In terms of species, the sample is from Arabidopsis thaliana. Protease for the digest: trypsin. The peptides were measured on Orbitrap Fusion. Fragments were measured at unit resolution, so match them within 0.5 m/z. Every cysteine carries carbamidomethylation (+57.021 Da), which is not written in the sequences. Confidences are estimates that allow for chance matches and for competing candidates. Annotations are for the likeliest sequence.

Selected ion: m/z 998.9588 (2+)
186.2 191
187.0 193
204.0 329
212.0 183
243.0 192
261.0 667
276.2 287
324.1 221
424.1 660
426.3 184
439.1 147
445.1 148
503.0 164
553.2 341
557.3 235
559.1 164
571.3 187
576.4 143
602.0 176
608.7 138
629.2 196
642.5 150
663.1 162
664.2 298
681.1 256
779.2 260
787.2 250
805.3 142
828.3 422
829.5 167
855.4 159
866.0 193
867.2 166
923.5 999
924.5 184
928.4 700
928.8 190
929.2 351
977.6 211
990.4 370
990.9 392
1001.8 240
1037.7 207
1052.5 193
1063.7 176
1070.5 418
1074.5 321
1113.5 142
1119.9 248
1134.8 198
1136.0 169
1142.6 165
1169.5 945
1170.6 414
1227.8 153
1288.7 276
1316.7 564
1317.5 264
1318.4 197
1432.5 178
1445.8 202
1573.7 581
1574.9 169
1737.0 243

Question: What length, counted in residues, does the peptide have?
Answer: Length: 16 residues.

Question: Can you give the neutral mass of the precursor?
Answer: 1995.903 Da, where the mass equals 2 times (m/z − 1.00728).

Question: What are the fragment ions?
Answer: 204.0 [y(2)]; 424.1 [y(4)]; 553.2 [y(5)]; 681.1 [y(6)]; 828.3 [y(7)]; 1074.5 [y(9)]; 928.4 [y(15)++]; 445.1 [b(3)]; 923.5 [b(7)]; 1070.5 [b(8)]; 1169.5 [b(9)]; 1316.7 [b(10)]; 1573.7 [b(12)]; 186.2 [y(2)-H2O]; 187.0 [y(2)-NH3]; 243.0 [y(3)-H2O]; 664.2 [y(6)-NH3]; 557.3 [b(4)-NH3]; 1052.5 [b(8)-H2O]; 261.0 [y(3) or a(2)]; 990.4 [prec-H2O++]; 990.9 [prec-NH3++]; 829.5 [y(7) 13C]; 924.5 [b(7) 13C]; 1170.6 [b(9) 13C]; 1317.5 [b(10) 13C]; 1574.9 [b(12) 13C]

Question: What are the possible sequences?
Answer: (+26.02)-DFREYADFVFQEYGGK (85%); alternatively something unlisted (15%)

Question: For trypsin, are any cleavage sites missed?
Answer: Cleavage was missed after R3, for a total of 1.

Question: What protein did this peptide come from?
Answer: Beta-glucosidase 23 (BGLU23, Q9SR37), residues 179 to 194; it is shared, with other genes numbering 2.